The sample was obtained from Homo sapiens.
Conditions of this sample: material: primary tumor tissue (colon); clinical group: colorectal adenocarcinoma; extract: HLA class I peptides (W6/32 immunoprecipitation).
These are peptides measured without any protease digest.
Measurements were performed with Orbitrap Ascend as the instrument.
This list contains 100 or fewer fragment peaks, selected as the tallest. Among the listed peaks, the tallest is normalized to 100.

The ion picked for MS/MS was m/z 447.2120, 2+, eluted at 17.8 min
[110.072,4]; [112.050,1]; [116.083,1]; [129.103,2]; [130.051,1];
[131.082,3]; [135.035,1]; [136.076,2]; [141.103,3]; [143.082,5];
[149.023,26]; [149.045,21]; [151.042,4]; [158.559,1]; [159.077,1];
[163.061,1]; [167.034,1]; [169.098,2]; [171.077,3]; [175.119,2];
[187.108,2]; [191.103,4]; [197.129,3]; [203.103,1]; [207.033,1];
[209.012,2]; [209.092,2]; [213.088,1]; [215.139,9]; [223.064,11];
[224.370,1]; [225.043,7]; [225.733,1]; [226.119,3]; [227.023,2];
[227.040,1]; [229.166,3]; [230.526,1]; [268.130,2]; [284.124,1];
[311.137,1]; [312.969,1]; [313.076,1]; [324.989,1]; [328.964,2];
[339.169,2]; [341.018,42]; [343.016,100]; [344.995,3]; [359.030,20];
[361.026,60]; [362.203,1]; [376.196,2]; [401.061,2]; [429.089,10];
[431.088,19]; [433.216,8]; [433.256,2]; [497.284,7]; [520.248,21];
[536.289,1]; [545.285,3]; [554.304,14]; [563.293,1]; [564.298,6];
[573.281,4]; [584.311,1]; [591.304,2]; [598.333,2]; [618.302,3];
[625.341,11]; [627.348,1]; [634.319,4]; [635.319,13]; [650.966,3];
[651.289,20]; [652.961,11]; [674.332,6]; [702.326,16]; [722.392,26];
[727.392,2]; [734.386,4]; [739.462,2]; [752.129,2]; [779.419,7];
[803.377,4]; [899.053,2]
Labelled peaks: y1 = 175.119 | a2 = 215.139 | y4 = 376.196 | y5 = 433.216 | y6 = 520.248 | y7 = 651.289
Top hit: EIMSGGGSR [0.90]
PTMs: none | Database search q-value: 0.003 | Species: Homo sapiens | Measured neutral mass: 892.409 Da | Order taken from the database: E1-I2, G6-S8